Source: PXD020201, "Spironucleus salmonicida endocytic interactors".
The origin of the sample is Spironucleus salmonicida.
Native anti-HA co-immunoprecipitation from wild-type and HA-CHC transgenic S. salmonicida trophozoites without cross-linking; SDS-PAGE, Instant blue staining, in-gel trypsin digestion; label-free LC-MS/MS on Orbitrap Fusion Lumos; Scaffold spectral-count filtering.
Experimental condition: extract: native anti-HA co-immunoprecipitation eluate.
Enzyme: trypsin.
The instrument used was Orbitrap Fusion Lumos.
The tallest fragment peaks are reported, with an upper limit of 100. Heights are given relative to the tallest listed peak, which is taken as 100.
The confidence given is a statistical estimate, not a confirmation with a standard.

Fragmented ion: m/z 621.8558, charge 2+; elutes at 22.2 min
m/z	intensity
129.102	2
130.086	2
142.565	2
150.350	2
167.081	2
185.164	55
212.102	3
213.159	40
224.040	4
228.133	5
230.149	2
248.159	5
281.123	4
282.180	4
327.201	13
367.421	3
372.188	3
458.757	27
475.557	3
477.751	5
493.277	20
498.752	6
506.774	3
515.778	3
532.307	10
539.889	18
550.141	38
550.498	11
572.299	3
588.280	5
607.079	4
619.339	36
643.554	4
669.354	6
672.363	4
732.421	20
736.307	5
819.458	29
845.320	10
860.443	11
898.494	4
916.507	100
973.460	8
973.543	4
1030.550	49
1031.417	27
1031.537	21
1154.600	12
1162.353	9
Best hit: VLNPSISGNITK (prob. 0.99)
Modifications: none
Monoisotopic mass: 1241.6980 Da
Precursor error: -0.7 ppm
Explained intensity: 65%
Cleavages seen: 7 of 11
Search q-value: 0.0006
Protein match: Intraflagellar transport protein 122 (SS50377_16101, V6LHS2)
Species: Spironucleus salmonicida
Residues the ladder does not order: V1-L2, G8-I10, T11-K12
Fragment ions: 248.159: y2; 532.307: y5; 619.339: y6; 732.421: y7; 819.458: y8; 916.507: y9; 458.757: y9²⁺; 1030.550: y10; 515.778: y10²⁺; 213.159: b2; 327.201: b3; 129.102: y1-H2O; 130.086: y1-NH3; 230.149: y2-H2O; 898.494: y9-H2O; 506.774: y10-H2O²⁺; 493.277: b5-H2O; 185.164: a2; 212.102: NP internal; 228.133: LN internal; 372.188: ISGN internal